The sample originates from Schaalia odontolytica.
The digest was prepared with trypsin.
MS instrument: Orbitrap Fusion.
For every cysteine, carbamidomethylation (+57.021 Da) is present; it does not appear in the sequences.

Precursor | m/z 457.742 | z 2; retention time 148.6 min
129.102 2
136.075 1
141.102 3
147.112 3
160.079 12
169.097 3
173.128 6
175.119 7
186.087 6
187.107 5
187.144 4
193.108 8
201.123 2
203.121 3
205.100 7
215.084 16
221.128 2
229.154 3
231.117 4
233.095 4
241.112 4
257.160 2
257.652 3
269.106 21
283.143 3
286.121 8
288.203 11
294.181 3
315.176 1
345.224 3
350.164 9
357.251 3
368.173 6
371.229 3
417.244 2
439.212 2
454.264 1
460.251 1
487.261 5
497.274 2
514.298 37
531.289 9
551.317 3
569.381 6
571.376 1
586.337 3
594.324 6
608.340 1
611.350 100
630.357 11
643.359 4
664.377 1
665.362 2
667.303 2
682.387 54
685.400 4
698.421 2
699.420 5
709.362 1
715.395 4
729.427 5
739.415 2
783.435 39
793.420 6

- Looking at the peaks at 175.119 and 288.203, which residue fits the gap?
  A residue mass of 113.084, that of leucine or isoleucine (L/I), matches the observed gap of 113.084.

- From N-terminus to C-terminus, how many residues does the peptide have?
  The peptide has 8 residues.

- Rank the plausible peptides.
  MTAPPELR - very strong

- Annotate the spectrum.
  y1	175.119
y2	288.203
y3	417.244
y4	514.298
y4^2	257.652
y5	611.350
y6	682.387
y7	783.435
b2	233.095
y4-NH3	497.274
y5-NH3	594.324
y6-H2O	664.377
y6-NH3	665.362
b2-H2O	215.084
b3-H2O	286.121
a2	205.100
int. AP-CO	141.102
int. AP	169.097

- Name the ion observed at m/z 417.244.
  The peak at m/z 417.244 comes from y3, that is, the last 3 residues (ELR), charge 1+.

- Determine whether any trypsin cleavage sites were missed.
  No missed cleavages.